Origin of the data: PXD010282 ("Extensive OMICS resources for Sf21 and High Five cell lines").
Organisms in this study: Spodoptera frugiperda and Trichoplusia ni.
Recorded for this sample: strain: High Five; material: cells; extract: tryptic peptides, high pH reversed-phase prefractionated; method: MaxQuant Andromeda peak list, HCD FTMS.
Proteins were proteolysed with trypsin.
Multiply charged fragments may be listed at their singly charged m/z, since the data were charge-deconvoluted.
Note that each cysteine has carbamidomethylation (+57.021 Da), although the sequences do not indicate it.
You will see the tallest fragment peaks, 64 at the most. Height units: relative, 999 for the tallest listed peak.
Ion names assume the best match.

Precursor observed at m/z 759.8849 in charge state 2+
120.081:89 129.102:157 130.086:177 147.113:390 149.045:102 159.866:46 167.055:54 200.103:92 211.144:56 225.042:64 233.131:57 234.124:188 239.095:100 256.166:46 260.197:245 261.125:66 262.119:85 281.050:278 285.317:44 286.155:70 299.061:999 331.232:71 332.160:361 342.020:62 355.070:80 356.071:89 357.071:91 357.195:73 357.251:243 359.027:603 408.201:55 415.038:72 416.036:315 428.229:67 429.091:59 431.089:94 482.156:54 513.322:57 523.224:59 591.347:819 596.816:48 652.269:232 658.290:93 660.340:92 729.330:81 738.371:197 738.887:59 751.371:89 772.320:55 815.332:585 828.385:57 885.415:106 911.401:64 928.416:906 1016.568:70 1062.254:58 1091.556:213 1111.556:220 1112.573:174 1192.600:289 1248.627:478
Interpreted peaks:
147.113 → y_1
260.197 → y_2
331.232 → y_3
591.347 → y_5
1111.556 → y_9
1248.627 → y_10
660.340 → y_11++
200.103 → b_2
408.201 → b_4
523.224 → b_5
652.269 → b_6
815.332 → b_7
928.416 → b_8
129.102 → y_1-H2O
130.086 → y_1-NH3
751.371 → precursor-NH3++
211.144 → IP internal
233.131 → PY-CO internal
261.125 → PY internal
332.160 → PYA internal
Peptide matches:
1. [+43.0058]-GVAHDEYIPYAIK: 0.70
Neutral mass: 1517.755 Da